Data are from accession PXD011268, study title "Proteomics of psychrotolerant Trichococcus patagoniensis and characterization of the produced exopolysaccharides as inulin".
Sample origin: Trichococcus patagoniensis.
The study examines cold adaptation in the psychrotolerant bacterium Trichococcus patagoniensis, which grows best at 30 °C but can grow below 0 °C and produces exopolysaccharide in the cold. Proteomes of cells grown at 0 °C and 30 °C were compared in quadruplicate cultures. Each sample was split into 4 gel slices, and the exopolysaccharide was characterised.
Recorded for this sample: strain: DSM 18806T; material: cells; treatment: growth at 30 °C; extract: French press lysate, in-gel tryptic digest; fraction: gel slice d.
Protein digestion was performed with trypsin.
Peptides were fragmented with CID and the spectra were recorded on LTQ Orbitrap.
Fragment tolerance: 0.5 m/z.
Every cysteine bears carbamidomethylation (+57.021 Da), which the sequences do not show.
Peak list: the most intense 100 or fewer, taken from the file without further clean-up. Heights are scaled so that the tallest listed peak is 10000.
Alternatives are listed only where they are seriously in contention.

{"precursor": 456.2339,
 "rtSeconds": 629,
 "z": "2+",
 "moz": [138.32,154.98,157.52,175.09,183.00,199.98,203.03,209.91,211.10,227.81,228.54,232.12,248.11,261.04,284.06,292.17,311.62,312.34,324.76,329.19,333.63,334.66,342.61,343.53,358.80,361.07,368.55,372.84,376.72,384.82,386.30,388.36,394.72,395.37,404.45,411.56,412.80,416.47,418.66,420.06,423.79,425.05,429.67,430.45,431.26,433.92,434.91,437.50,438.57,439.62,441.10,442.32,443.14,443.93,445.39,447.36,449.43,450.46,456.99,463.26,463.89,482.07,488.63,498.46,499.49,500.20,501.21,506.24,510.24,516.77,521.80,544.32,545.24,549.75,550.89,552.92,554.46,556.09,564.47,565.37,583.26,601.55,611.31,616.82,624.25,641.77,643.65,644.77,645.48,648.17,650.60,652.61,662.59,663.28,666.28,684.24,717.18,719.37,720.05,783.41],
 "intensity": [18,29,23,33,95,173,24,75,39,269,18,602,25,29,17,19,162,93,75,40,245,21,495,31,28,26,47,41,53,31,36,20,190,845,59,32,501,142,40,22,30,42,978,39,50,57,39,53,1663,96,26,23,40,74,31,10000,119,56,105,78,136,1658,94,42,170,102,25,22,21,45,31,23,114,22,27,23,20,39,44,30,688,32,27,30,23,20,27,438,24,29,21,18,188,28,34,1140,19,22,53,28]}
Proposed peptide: QVTTSYGR - 0.99
PTMs: none
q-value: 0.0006
Protein: Uncharacterized protein (C8U37_10779, A0A2T5ILL4)
Position in protein: 32-39
Organism: Trichococcus patagoniensis
Residues the ladder does not order: Q1-V2, G7-R8
Annotation: 447.36: parent-H2O++ | 482.07: y4 | 684.24: y6 | 395.37: y3 | 583.26: y5 | 232.12: y2 | 342.61: y6++ | 227.81: b2 | 333.63: y6-H2O++